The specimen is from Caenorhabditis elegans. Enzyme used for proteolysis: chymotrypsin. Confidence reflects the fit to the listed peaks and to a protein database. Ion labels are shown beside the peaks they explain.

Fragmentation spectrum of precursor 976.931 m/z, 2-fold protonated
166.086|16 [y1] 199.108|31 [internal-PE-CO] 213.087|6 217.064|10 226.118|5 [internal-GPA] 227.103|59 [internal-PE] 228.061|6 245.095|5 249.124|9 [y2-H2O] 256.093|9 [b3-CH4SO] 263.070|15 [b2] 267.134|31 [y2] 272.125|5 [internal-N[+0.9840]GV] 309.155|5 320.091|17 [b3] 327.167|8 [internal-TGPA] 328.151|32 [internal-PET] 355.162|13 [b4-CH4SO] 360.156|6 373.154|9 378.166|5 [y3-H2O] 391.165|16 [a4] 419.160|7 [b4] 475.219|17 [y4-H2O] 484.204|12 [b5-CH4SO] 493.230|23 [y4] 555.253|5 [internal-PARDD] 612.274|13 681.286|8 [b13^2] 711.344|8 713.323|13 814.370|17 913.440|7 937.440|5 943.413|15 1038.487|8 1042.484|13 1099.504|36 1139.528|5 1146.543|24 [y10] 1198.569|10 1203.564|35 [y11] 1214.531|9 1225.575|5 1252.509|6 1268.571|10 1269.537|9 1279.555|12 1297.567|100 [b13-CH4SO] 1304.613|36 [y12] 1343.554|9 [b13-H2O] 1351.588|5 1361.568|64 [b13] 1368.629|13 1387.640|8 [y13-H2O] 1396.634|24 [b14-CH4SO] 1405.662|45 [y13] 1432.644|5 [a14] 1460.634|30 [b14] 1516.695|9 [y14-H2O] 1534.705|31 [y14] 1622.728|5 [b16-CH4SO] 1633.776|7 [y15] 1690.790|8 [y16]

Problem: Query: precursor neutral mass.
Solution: 1951.847 Da, obtained as 2 × (m/z − 1.00728).

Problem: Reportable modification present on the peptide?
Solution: Yes, list oxidation on M1 and deamidation on N2.

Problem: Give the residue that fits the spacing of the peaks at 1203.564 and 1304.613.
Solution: Gap: 101.049 | Match: threonine (T) | Residue mass: 101.048

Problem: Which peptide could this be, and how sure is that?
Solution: {"M[+15.9949]N[+0.9840]GVETTGPARDDVPETF": "confident"}